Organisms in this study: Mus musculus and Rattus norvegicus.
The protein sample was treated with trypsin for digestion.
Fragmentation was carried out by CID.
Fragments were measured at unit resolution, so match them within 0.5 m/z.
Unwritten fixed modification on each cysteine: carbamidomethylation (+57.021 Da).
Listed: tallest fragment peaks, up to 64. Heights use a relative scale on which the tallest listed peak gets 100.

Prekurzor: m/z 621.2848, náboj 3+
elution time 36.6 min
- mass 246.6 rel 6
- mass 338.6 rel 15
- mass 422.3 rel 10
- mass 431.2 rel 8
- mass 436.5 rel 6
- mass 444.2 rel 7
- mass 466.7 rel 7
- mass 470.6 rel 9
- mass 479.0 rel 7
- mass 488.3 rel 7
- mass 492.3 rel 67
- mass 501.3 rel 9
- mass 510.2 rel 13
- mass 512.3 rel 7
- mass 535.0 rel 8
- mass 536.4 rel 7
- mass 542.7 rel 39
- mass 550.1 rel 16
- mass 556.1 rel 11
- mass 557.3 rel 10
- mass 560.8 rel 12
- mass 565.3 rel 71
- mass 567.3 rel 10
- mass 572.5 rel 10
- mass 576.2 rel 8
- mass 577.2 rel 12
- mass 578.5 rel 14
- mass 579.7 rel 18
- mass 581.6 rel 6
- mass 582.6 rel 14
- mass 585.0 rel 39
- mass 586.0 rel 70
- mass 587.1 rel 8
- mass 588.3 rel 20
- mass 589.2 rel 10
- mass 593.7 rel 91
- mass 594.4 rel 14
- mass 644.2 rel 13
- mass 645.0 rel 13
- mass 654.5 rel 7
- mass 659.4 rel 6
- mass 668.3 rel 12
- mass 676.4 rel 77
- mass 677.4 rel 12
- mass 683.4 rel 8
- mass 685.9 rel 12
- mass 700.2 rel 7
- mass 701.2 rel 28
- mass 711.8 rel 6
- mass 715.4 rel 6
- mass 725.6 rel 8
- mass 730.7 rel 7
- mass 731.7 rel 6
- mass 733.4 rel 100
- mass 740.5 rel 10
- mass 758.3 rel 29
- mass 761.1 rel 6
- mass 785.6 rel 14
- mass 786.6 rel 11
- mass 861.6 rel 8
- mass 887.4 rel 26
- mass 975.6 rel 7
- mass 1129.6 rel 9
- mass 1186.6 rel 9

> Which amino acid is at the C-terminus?
Arginine, symbol R.

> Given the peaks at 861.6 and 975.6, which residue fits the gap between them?
The residue matching the gap of 114.0 is asparagine (N), residue mass 114.0.

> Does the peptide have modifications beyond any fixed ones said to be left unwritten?
The answer is no.

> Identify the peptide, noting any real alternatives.
HSVDATFENQGPSPGYR
Probability correct: 0.99

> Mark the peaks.
733.4  y7
593.7  b11(2+)
676.4  y6
565.3  b10(2+)
492.3  y4
585.0  b11-H2O(2+)
758.3  b7
887.4  b8
510.2  b5
685.9  b13(2+)
677.4  y6 iso1
501.3  b9(2+)
1186.6  b11
1129.6  b10
431.2  y8(2+)
725.6  b14-H2O(2+)
861.6  y8
488.3  y9(2+)
975.6  y9
444.2  b8(2+)
715.4  y7-H2O
761.1  y14-H2O(2+)
659.4  y6-NH3

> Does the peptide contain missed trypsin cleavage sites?
No.

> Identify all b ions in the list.
b5, b7, b8, b9, b10, b11 and b13.

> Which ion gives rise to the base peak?
m/z: 733.4 | Ion: y7 | Description: the last 7 residues (GPSPGYR), charge 1+

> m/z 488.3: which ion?
The m/z 488.3 peak is y9(2+), meaning the last 9 residues (NQGPSPGYR), charge 2+.